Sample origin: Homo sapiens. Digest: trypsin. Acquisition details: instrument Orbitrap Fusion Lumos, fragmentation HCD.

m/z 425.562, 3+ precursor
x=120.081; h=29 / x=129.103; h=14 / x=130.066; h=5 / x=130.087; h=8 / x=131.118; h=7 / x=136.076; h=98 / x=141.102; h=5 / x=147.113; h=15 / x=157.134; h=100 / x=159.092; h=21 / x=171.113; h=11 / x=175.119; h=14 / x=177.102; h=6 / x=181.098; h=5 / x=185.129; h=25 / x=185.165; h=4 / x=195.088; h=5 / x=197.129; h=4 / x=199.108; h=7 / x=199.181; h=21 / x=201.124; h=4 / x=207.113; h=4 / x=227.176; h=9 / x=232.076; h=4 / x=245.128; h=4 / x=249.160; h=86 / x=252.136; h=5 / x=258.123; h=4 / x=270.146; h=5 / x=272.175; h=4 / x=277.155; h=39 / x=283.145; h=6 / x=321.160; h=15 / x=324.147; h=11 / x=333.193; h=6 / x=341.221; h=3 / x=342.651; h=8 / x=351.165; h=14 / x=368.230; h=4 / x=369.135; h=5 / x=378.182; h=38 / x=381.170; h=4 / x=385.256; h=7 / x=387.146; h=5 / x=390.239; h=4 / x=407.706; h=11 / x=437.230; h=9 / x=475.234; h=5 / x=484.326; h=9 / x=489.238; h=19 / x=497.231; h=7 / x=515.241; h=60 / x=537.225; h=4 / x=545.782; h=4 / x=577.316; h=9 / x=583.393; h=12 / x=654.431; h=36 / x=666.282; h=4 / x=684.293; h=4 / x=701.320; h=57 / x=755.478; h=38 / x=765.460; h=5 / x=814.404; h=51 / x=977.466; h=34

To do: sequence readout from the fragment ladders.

The neutral mass calculated from the precursor m/z 425.562 and charge 3+ is 1273.664 Da.

Series: y; read from: C-terminus; start: water plus a proton (19.018):
y1 147.113: +128.095 = K
y? 321.160: +174.047 = maybe S + S
y? 378.182: +57.022 = G
y? 515.241: +137.059 = H
y? 701.320: +186.079 = W
y? 814.404: +113.084 = L/I
y? 977.466: +163.062 = Y
The whole peptide (MH+) lies 297.21 above the last y ion, matching a gap of unknown composition

That gives <297.21>YLWHG<174.047>K; these steps do not settle the rest. Mass does not tell L from I, so L stands for either.

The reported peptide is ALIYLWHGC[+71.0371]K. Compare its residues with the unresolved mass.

297.21 = ALI (calculated 297.205)
174.047 = C[+71.0371] (calculated 174.046)
The peptide's calculated mass is 1273.664 Da.

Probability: 0.90
Interpreted peaks: 129.103 [y1-H2O], 130.087 [y1-NH3], 136.076 [imm(Y)], 147.113 [y1], 157.134 [a2], 159.092 [imm(W)], 185.129 [b2], 195.088 [internal-HG], 199.181 [internal-LI-CO], 227.176 [internal-LI], 232.076 [internal-GC[+71.0371]], 249.160 [internal-IY-CO], 258.123 [y4²⁺], 277.155 [internal-IY], 321.160 [y2], 324.147 [internal-WH], 342.651 [y5-NH3²⁺], 351.165 [y5²⁺], 369.135 [internal-HGC[+71.0371]], 378.182 [y3], 381.170 [internal-WHG], 390.239 [internal-LIY], 407.706 [y6²⁺], 437.230 [internal-LWH], 489.238 [y7²⁺], 497.231 [y4-H2O], 515.241 [y4], 545.782 [y8²⁺], 684.293 [y5-NH3], 701.320 [y5], 814.404 [y6], 977.466 [y7]